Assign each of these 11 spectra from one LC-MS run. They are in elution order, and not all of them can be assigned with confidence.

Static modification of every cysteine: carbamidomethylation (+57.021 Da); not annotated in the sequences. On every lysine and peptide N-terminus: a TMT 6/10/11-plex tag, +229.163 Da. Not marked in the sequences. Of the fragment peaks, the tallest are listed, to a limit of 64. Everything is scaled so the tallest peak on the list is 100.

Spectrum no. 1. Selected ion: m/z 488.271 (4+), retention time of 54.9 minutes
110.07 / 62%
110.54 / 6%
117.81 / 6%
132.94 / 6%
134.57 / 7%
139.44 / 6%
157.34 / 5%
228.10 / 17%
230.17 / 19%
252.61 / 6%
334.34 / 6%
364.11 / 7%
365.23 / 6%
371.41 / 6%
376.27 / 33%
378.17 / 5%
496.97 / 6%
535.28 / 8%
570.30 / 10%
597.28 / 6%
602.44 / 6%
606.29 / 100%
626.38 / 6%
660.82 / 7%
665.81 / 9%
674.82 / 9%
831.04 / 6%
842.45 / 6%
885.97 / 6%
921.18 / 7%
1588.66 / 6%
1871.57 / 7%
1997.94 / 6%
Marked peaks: -
Peptide call: unknown

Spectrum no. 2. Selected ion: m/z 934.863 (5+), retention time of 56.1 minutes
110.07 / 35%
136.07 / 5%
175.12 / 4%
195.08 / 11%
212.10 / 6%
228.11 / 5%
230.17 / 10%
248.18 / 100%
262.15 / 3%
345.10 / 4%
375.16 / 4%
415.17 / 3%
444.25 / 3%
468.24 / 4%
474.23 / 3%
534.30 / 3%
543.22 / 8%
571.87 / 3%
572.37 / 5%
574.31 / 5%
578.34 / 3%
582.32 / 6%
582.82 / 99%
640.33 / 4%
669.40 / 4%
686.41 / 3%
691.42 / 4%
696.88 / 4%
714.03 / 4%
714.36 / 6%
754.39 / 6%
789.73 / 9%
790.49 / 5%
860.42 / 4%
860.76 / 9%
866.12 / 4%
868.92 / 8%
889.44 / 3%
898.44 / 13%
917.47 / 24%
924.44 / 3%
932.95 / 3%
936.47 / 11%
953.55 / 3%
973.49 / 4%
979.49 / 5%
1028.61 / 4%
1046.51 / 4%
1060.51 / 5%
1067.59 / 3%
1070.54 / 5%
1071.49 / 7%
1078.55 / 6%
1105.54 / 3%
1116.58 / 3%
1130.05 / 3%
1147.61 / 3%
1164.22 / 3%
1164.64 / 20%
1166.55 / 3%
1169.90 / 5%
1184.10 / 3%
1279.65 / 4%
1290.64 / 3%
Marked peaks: -
Peptide call: none found

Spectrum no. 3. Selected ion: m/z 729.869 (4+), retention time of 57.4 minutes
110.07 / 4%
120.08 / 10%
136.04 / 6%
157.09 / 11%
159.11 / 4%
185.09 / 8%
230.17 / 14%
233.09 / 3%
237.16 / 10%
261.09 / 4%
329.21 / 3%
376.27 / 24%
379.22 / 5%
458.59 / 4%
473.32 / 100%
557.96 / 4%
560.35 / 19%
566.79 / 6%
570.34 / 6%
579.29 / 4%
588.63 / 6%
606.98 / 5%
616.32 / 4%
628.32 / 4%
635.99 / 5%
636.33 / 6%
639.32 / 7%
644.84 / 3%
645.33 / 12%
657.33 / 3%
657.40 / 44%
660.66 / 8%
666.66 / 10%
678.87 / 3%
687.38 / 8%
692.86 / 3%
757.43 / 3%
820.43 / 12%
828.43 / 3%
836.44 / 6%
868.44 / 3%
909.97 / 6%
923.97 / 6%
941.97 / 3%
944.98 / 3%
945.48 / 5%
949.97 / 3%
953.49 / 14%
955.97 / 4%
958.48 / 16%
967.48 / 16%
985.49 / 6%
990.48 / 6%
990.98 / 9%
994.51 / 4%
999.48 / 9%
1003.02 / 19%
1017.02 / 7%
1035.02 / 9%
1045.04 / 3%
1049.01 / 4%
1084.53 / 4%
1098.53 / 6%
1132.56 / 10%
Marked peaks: -
Peptide call: none found

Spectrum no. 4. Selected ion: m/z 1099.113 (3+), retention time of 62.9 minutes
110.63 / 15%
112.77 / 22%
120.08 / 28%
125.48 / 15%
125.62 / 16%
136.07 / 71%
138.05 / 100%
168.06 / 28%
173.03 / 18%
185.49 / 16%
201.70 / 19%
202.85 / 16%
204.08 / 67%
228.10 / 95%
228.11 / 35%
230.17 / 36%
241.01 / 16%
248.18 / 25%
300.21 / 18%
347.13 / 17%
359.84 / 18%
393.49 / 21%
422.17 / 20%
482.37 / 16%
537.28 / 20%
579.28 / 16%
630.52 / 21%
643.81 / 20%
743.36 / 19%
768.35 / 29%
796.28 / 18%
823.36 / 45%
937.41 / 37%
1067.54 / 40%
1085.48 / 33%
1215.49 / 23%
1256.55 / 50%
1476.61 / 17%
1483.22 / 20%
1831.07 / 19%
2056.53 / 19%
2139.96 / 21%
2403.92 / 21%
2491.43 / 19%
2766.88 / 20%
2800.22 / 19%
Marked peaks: imm Y 136.07 | b5 823.36 | y23 2+ 1476.61 | b19 2403.92
Peptide call: NSYNDSDAMSSSYESYDEEEEEEK
ID confidence: toss-up, 50%
Not ruled out: another sequence or form (toss-up, 50%)

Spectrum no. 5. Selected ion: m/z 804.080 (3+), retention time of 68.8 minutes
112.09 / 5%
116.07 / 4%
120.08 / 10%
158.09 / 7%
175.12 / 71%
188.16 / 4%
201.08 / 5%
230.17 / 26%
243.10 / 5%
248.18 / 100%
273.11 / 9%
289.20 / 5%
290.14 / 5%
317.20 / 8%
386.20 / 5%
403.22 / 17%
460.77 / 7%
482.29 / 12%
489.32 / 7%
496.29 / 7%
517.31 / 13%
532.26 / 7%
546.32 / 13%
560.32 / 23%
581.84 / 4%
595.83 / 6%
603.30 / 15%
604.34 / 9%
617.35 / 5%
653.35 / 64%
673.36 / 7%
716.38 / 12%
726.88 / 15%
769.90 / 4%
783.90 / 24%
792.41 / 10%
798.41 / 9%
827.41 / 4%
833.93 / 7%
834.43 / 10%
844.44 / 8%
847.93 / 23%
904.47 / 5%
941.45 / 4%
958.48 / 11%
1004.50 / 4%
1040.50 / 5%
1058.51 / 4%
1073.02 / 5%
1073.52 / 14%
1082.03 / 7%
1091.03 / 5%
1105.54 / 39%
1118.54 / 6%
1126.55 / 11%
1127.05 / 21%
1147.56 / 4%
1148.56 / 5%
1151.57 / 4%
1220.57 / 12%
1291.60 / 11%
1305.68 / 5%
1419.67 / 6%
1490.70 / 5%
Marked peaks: imm R-NH3 112.09 | y1-NH3 158.09 | y1 175.12 | intact tag 230.17 | int. SAN 273.11 | y4 532.26 | y5 603.30 | y6 716.38 | b11 2+ 726.88 | b12 2+ 783.90 | prec-NH3 3+ 798.41 | y7-NH3 827.41 | y7 844.44 | b13 2+ 847.93 | b14 2+ 904.47 | y8-NH3 941.45 | y8 958.48 | b18 2+ 1118.54
Peptide call: HSLQELEEVSANQIADLER
ID confidence: likely, 75%
Not ruled out: another sequence or form (long shot, 25%)

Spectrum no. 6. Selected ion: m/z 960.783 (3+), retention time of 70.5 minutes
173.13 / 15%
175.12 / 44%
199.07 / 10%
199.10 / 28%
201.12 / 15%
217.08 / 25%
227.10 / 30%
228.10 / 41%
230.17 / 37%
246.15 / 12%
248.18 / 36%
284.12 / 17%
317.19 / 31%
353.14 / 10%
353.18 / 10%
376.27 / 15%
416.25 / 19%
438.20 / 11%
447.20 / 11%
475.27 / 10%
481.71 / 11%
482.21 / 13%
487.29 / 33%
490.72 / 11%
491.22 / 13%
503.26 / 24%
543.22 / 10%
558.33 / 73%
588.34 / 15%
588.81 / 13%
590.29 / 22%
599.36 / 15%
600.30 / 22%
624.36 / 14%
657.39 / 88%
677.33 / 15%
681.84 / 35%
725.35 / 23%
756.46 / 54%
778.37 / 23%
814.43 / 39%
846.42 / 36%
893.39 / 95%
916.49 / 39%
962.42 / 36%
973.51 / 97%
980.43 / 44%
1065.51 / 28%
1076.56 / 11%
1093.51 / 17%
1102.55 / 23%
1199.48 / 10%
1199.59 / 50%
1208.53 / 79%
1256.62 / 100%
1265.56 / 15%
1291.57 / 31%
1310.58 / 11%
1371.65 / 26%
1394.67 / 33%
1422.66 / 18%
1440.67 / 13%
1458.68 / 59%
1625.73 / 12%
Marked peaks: -
Peptide call: no peptide assigned

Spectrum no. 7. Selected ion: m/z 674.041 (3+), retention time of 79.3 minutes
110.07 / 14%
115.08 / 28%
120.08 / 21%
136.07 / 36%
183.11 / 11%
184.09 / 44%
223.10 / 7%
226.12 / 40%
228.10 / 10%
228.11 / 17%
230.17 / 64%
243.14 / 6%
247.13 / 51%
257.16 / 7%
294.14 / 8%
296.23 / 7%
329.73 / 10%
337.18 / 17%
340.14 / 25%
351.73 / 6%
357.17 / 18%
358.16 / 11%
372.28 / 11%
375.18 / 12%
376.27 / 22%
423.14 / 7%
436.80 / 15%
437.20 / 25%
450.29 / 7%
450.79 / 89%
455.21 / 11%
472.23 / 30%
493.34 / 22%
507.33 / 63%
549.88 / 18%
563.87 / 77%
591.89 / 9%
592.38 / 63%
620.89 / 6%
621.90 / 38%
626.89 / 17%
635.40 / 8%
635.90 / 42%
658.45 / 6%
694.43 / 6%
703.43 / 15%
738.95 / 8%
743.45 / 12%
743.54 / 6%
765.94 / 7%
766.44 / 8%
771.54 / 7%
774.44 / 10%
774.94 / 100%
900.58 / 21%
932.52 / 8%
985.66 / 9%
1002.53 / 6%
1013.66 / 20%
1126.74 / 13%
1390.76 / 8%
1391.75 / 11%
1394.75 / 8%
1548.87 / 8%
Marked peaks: -
Peptide call: none found

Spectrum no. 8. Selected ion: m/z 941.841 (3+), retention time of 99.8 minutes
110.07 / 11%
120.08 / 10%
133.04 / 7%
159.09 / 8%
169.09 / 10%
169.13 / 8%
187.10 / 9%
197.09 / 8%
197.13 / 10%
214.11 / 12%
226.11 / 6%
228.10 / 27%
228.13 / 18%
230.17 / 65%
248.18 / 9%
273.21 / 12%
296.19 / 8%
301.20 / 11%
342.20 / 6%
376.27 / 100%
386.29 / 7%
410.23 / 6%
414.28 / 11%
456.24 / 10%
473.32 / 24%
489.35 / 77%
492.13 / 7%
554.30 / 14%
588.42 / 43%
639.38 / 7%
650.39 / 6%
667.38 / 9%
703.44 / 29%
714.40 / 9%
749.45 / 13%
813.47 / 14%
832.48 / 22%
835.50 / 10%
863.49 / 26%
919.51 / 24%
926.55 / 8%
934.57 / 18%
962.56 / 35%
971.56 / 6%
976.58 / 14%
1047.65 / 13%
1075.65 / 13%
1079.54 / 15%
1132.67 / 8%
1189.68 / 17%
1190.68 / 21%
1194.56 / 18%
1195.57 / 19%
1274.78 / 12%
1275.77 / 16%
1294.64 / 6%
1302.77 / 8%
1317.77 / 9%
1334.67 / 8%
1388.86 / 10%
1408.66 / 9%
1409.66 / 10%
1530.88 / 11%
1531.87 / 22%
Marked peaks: -
Peptide call: unidentified

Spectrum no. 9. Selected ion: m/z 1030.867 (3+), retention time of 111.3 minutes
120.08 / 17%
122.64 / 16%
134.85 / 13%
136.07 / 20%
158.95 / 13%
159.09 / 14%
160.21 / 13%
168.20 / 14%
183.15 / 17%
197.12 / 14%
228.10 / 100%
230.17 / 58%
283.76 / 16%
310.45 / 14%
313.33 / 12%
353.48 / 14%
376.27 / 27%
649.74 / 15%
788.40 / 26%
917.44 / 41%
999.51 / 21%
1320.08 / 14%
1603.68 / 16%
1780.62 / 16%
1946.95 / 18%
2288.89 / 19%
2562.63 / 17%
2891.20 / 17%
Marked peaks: -
Peptide call: unidentified

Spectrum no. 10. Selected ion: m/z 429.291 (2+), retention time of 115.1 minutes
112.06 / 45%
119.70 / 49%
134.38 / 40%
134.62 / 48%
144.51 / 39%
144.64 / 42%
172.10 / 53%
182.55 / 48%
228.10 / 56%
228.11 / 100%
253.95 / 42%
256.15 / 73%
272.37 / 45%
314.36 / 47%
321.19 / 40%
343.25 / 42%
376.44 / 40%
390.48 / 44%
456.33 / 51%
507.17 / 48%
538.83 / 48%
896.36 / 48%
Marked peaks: -
Peptide call: no confident match

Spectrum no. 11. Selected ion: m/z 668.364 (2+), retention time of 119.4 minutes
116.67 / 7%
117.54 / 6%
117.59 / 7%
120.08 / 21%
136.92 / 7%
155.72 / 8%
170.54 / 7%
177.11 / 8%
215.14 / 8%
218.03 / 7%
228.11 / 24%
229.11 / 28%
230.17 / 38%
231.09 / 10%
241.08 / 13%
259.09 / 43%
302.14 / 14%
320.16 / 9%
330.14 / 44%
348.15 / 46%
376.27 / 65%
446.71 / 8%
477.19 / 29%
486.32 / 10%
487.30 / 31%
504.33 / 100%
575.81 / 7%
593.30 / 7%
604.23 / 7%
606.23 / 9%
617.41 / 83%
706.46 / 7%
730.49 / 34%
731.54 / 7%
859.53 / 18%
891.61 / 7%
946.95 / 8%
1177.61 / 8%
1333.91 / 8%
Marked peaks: -
Peptide call: unknown

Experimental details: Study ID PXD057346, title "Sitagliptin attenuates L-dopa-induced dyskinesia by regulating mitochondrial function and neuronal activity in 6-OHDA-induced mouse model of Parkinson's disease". Organism of origin: Mus musculus. Experimental condition: run type: fraction series; material: striatum; mixed conditions: vehicle + L-dopa and sitagliptin + L-dopa; fraction: fraction 03. Digestion of the proteins employed trypsin. Setup: Orbitrap Exploris 240, HCD.